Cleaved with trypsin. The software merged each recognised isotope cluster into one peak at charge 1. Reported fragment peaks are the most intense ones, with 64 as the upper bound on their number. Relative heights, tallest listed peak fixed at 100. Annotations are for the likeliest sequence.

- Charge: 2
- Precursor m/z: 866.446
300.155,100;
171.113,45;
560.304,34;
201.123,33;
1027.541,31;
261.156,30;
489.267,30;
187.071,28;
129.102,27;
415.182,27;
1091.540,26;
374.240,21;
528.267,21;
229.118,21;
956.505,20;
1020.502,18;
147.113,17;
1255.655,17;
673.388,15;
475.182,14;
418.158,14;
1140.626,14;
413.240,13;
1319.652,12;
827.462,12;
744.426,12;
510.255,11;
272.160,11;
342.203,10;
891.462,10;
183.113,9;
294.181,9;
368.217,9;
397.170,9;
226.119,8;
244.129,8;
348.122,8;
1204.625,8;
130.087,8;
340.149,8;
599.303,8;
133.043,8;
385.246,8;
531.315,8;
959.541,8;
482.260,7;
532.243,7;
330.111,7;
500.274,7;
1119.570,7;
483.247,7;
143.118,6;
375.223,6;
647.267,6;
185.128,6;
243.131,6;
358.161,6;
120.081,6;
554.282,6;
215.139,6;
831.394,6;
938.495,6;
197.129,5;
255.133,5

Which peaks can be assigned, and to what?
y1 at 147.113, y2 at 261.156, y3 at 374.240, y4 at 489.267, y5 at 560.304, y6 at 673.388, y7 at 744.426, y8 at 891.462, y9 at 1020.502, y10 at 1091.540, y11 at 1204.625, y12 at 1319.652, b2 at 171.113, b3 at 300.155, b4 at 413.240, b5 at 528.267, y1-18 at 129.102, y1-17 at 130.087, y2-17 at 244.129, y8-64 at 827.462, y9-64 at 956.505, y10-64 at 1027.541, y11-64 at 1140.626, y12-64 at 1255.655, b5-18 at 510.255, a2 at 143.118, a3 at 272.160, a4 at 385.246, a5 at 500.274, internal LA at 185.128, internal GE at 187.071, internal LD-28 at 201.123, internal LD at 229.118, internal AEM[Oxidation]-18 at 330.111, internal ELD-18 at 340.149, internal LDL at 342.203, internal AEM[Oxidation] at 348.122, internal ELD at 358.161, internal GELD at 415.182

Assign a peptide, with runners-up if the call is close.
LGELDLAEM[Oxidation]ALADLNK
Match probability: 99%

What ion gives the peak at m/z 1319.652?
Assignment for m/z 1319.652: y12, i.e. the last 12 residues (DLAEMALADLNK), charge 1+.

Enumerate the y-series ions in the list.
y1, y2, y3, y4, y5, y6, y7, y8, y9, y10, y11 and y12.